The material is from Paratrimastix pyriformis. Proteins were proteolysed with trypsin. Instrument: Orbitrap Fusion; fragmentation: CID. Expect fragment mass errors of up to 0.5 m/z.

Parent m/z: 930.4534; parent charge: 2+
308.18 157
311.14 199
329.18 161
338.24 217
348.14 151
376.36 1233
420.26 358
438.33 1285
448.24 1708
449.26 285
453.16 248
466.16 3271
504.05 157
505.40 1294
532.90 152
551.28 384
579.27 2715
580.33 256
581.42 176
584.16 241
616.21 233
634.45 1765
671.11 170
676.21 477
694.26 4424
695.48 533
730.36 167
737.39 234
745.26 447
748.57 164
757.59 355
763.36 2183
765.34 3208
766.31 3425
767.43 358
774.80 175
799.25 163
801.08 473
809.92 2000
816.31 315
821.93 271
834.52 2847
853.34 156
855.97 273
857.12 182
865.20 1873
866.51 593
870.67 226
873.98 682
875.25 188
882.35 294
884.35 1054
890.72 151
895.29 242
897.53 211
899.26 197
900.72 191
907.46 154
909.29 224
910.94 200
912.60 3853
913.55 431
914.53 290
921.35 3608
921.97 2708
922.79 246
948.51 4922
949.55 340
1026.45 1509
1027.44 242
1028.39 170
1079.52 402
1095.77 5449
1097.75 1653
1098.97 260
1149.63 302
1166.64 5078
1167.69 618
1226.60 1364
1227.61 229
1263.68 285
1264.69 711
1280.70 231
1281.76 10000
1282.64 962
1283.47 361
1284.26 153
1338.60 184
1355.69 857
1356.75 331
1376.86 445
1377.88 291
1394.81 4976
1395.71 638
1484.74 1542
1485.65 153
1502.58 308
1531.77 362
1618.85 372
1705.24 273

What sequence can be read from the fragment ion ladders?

Precursor at m/z 930.4534 and 2+, hence neutral mass 1858.892 Da.

In the y series, reading runs from the C-terminus and begins at water plus a proton (19.018):
y1 376.36: +357.34 = K(+229.16)
y2 505.40: +129.04 = E
y3 634.45: +129.05 = E
y4 763.36: +128.91 = E
y5 834.52: +71.16 = A
y6 948.51: +113.99 = N
y7 1095.77: +147.26 = F
y8 1166.64: +70.87 = A
y9 1281.76: +115.12 = D
y10 1394.81: +113.05 = L/I
y11 1531.77: +136.96 = H
y12 1618.85: +87.08 = S
Whole peptide (MH+) minus the last y ion: 241.05 = a gap (could be L/I + Q, in either order)

b ladder, starting at 1.007 for a proton, read from the N-terminus:
b ion 466.16: +465.15 = a stretch of undetermined residues
b ion 579.27: +113.11 = L/I
b ion 694.26: +114.99 = D
b ion 765.34: +71.08 = A
b ion 912.60: +147.26 = F
b ion 1026.45: +113.85 = N
b ion 1097.75: +71.30 = A
b ion 1226.60: +128.85 = E
b ion 1355.69: +129.09 = E
b ion 1484.74: +129.05 = E
Beyond the last b ion, up to the whole peptide (MH+, less water): 357.15 = K(+229.16)

Result: <241.05>SHLDAFNAEEEK(tmt), incomplete where a mass is shown. Any L could be I.

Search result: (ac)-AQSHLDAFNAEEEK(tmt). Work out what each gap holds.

241.05: (ac)-AQ, 241.106 by calculation
Peptide mass: 1858.890 Da (calculated).

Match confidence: 0.99
Assigned peaks: y9 (1281.76), y7 (1095.77), y8 (1166.64), y10 (1394.81), y6 (948.51), b6 (694.26), b8 (912.60), precursor-H2O²⁺ (921.35), y11²⁺ (766.31), b4 (466.16), b7 (765.34), y5 (834.52), b5 (579.27), y4 (763.36), y12²⁺ (809.92), y13-H2O²⁺ (865.20), y3 (634.45), b4-H2O (448.24), b10 (1097.75), b13 (1484.74), b9 (1026.45), b11 (1226.60), y2 (505.40), a4 (438.33), y1 (376.36), y9 13C (1282.64), b12 (1355.69), y9-NH3 (1264.69), y13²⁺ (873.98), y10 13C (1395.71), y8 13C (1167.69), y10-H2O (1376.86), b8 13C (913.55), b10-H2O (1079.52), a5 (551.28), y12 (1618.85), y11 (1531.77), y6 13C (949.55), b12 13C (1356.75), y8-NH3 (1149.63), y9-H2O (1263.68), b5 13C (580.33), b9 13C (1027.44), a7 (737.39), b11 13C (1227.61), b13 13C (1485.65)